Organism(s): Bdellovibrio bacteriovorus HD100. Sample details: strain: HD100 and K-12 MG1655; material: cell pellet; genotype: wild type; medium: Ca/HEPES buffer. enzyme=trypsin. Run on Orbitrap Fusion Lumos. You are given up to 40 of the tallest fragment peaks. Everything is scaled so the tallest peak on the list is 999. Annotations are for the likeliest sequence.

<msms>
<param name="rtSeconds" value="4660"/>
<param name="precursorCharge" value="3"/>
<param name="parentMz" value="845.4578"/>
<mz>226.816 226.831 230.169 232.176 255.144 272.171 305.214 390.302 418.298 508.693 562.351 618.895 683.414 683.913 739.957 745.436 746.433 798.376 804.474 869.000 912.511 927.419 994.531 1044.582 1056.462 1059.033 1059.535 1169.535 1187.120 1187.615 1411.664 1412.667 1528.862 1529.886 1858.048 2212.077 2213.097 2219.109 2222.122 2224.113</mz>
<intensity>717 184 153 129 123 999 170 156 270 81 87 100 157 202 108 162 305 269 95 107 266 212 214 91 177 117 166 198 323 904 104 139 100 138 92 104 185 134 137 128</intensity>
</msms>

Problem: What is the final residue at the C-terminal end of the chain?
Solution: R, arginine.

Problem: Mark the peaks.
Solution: 272.171 (y(2)+ +PR), 798.376 (y(6)+), 927.419 (y(7)+ +E), 1056.462 (y(8)+ +E), 1169.535 (y(9)+ +L), 1411.664 (y(11)+ +LE), 994.531 (y(14)++ +SGK[+304.2071]), 1059.033 (y(15)++ +E), 418.298 (b(1)+ +[+304.2071]-I), 562.351 (b(5)++), 618.895 (b(6)++ +L), 683.414 (b(7)++ +E), 739.957 (b(8)++ +L), 804.474 (b(9)++ +E), 869.000 (b(10)++ +E), 912.511 (b(11)++ +S), 255.144 (y(2)-NH3+), 390.302 (a(1)+), 305.214 (cleaved tag), 683.913 (b(7)++ iso1), 1059.535 (y(15)++ iso1), 1412.667 (y(11)+ iso1)

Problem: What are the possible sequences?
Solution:
#1 [+304.2071]-IESGK[+304.2071]LELEESYFEPR: 0.99

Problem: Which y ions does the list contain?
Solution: y2, y6, y7, y8, y9, y11, y14 and y15.

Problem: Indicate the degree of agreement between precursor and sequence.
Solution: The m/z calculates to 845.4593, so the error is -1.8 ppm.

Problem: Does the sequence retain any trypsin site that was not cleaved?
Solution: 1 left uncut: after K5.